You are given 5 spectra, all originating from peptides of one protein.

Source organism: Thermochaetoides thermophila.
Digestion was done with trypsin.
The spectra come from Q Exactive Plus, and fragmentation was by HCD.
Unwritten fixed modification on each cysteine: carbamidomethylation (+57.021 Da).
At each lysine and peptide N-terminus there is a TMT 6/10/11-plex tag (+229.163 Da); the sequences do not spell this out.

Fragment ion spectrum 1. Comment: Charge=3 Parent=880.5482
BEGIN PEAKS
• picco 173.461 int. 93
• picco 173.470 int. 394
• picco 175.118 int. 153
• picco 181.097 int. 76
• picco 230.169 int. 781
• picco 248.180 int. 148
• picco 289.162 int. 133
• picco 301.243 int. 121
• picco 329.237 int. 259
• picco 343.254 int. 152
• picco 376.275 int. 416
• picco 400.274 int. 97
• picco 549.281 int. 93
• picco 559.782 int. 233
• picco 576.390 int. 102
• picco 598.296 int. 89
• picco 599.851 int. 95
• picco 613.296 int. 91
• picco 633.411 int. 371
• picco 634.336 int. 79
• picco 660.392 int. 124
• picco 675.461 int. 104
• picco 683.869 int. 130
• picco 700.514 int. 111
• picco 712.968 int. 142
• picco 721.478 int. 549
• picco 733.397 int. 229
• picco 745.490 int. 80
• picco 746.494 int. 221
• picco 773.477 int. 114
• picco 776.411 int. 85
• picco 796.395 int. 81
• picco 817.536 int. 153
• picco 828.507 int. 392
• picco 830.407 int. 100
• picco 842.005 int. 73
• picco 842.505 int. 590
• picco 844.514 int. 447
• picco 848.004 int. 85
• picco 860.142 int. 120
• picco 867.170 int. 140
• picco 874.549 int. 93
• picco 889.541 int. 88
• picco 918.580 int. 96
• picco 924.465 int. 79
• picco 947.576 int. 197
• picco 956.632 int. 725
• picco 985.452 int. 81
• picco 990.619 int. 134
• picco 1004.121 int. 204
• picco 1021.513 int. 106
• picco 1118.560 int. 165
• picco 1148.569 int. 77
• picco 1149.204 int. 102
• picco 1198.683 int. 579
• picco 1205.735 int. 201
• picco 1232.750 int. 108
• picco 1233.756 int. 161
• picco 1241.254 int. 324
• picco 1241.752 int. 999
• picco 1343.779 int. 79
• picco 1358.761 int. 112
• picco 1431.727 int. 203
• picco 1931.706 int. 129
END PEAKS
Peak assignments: 376.275: y1; 576.390: y3; 633.411: y4; 746.494: y5; 956.632: y7; 721.478: y9^2; 1149.204: y14^2; 343.254: b1; 700.514: b2; 1198.683: b6; 599.851: b6^2; 842.505: b8^2; 947.576: b10^2; 1004.121: b11^2; 712.968: y9-NH3^2; 874.549: parent-H2O^3; 230.169: tag ion
What it could be:
  IKYYGDQKPLIGSIK, probability 99%

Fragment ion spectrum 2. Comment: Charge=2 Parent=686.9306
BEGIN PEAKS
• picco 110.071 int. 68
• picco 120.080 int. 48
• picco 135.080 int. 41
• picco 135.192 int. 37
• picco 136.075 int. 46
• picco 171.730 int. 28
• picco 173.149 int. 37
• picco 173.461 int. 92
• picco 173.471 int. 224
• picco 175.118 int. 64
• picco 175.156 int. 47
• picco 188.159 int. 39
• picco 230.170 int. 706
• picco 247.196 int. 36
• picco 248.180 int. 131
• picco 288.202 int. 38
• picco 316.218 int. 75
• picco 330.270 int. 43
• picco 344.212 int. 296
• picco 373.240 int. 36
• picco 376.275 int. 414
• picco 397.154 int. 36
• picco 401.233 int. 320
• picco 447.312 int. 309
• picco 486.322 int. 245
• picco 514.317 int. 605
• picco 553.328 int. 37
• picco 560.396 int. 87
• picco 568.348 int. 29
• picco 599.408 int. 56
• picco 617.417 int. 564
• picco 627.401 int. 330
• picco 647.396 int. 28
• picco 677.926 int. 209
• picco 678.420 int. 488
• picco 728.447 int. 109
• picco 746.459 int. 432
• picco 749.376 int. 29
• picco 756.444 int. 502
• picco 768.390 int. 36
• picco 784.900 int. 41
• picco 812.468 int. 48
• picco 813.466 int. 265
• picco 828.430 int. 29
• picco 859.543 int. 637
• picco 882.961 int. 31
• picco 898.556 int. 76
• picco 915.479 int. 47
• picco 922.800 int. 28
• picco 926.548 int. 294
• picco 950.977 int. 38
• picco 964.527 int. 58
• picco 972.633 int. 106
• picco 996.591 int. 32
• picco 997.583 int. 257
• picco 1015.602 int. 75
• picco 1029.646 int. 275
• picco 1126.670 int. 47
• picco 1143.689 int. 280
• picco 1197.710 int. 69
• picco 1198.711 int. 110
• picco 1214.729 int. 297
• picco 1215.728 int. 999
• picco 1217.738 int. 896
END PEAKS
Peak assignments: 376.275: y1; 447.312: y2; 560.396: y3; 617.417: y4; 746.459: y5; 859.543: y6; 972.633: y7; 1029.646: y8; 344.212: b1; 401.233: b2; 514.317: b3; 627.401: b4; 756.444: b5; 813.466: b6; 926.548: b7; 997.583: b8; 599.408: y4-H2O; 728.447: y5-H2O; 316.218: a1; 373.240: a2; 486.322: a3; 898.556: a7; 677.926: parent-H2O^2; 678.420: parent-NH3^2; 230.170: tag ion
What it could be:
  NGILEGLAK, probability 99%

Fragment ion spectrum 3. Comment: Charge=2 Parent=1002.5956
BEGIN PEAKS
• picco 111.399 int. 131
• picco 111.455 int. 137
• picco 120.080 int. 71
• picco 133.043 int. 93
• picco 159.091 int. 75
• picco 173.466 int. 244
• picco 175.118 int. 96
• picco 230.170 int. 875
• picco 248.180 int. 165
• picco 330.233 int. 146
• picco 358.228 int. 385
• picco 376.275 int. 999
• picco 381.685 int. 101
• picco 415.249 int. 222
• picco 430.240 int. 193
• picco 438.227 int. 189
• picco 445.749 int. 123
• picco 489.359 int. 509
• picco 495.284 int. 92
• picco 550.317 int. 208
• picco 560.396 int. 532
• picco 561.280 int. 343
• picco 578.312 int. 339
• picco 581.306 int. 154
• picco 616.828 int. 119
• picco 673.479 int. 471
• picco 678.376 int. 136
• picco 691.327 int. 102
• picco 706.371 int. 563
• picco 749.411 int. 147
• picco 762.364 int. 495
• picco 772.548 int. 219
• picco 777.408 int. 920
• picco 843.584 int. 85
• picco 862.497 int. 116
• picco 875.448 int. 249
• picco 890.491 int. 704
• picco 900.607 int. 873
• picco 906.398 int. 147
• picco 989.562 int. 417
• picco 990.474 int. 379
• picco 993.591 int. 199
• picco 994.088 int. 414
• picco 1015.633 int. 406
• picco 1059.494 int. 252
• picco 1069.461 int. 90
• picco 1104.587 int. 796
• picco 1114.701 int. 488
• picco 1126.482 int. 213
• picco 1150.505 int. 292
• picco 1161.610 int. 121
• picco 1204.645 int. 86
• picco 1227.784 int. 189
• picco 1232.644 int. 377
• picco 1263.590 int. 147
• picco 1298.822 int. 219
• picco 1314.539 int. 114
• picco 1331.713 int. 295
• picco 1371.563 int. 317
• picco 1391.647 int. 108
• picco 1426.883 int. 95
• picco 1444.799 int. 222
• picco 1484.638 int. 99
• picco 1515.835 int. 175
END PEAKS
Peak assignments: 376.275: y1; 489.359: y2; 560.396: y3; 673.479: y4; 772.548: y5; 843.584: y6; 900.607: y7; 1015.633: y8; 1114.701: y9; 1227.784: y10; 1298.822: y11; 1426.883: y12; 358.228: b1; 415.249: b2; 578.312: b3; 706.371: b4; 777.408: b5; 890.491: b6; 989.562: b7; 1104.587: b8; 1161.610: b9; 1232.644: b10; 1331.713: b11; 1444.799: b12; 1515.835: b13; 561.280: b3-NH3; 330.233: a1; 550.317: a3; 678.376: a4; 749.411: a5; 862.497: a6; 1204.645: a10; 993.591: parent-H2O^2; 994.088: parent-NH3^2; 230.170: tag ion
What it could be:
  QGYQAIVDGAVLAIK, probability 99%

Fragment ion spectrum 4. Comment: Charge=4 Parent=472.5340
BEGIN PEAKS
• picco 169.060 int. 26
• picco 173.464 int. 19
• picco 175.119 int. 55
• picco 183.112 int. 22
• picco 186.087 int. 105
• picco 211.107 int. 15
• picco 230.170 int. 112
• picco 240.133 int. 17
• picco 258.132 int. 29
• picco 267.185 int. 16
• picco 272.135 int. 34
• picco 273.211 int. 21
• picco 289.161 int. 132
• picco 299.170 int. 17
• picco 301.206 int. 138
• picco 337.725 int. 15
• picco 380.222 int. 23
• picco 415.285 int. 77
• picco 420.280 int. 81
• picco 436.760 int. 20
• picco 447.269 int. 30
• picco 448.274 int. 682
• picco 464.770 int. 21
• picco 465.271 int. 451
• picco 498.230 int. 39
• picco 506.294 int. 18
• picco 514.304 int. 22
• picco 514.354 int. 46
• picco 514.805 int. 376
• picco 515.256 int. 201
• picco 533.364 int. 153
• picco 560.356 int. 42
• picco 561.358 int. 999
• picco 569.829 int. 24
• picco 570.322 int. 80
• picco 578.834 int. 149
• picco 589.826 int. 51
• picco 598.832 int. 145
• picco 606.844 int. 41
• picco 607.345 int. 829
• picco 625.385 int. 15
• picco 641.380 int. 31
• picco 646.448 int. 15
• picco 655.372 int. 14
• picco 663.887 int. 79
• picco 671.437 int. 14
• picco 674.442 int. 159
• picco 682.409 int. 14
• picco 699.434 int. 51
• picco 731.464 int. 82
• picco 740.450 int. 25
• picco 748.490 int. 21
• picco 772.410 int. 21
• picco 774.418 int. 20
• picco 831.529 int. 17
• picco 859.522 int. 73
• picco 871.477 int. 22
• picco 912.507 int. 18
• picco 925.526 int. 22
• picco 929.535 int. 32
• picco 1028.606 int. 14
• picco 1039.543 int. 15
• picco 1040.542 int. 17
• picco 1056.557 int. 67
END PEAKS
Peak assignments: 175.119: y1; 289.161: y2; 515.256: y4; 258.132: y4^2; 436.760: y5^2; 929.535: y6; 465.271: y6^2; 1028.606: y7; 514.805: y7^2; 578.834: y8^2; 607.345: y9^2; 663.887: y10^2; 301.206: b1; 448.274: b2; 561.358: b3; 674.442: b4; 731.464: b5; 859.522: b6; 272.135: y2-NH3; 498.230: y4-NH3; 912.507: y6-NH3; 506.294: y7-NH3^2; 569.829: y8-H2O^2; 570.322: y8-NH3^2; 598.832: y9-NH3^2; 655.372: y10-NH3^2; 273.211: a1; 420.280: a2; 533.364: a3; 646.448: a4; 831.529: a6; 186.087: internal GQ; 299.170: internal IGQ; 415.285: internal GK; 514.354: internal VGK; 641.380: internal GKPE; 230.170: tag ion
What it could be:
  AFIIGQVGKPENR, probability 99%

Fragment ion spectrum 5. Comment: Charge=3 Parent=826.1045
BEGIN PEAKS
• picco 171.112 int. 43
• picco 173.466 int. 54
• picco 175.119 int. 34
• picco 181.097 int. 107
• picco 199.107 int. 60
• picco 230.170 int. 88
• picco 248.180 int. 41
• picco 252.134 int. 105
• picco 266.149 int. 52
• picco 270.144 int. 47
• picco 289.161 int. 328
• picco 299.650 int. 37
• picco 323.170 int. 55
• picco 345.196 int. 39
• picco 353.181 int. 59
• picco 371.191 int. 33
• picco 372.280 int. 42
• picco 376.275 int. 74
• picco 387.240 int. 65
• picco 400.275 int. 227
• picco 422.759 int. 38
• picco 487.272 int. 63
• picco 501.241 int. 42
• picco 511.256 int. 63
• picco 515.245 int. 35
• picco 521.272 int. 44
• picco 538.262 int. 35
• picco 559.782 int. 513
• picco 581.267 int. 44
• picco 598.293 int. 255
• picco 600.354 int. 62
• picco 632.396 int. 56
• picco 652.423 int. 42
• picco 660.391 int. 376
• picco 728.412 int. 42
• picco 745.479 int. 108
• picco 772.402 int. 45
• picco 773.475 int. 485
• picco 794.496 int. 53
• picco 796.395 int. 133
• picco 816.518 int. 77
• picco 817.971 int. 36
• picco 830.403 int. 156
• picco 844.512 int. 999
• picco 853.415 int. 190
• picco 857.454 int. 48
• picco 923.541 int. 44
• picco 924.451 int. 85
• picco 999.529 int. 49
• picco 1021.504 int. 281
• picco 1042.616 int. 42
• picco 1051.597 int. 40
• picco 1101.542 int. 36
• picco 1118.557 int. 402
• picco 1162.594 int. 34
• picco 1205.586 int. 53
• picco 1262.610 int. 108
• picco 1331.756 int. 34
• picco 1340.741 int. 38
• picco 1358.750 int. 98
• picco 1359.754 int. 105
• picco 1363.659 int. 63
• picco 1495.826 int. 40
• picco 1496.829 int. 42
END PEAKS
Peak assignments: 175.119: y1; 289.161: y2; 501.241: y4; 598.293: y5; 299.650: y5^2; 796.395: y7; 853.415: y8; 924.451: y9; 1021.504: y10; 511.256: y10^2; 1118.557: y11; 559.782: y11^2; 1205.586: y12; 1262.610: y13; 1363.659: y14; 400.275: b2; 660.391: b4; 773.475: b5; 844.512: b6; 1042.616: b8; 1358.750: b12; 581.267: y5-NH3; 1340.741: b12-H2O; 372.280: a2; 632.396: a4; 745.479: a5; 816.518: a6; 171.112: internal PT-CO; 181.097: internal PT-H2O; 199.107: internal PT; 252.134: internal APT-H2O; 266.149: internal PPA; 270.144: internal APT; 323.170: internal PPAG; 353.181: internal SPPA; 371.191: internal PTAT; 515.245: internal PTATGS; 521.272: internal PPAGPT; 230.170: tag ion; 1359.754: b12 iso1
What it could be:
  GLPYLAPTATGSPPAGPTPPDNR, probability 99%

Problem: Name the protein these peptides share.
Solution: Neutral ceramidase (CTHT_0041230, G0SA72, Chaetomium thermophilum).

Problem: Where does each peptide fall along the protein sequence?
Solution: AFIIGQVGKPENR (100-112), NGILEGLAK (129-137), QGYQAIVDGAVLAIK (180-194), GLPYLAPTATGSPPAGPTPPDNR (588-610), IKYYGDQKPLIGSIK (725-739).

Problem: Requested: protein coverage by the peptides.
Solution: That is 75 of 751 residues, so 10%.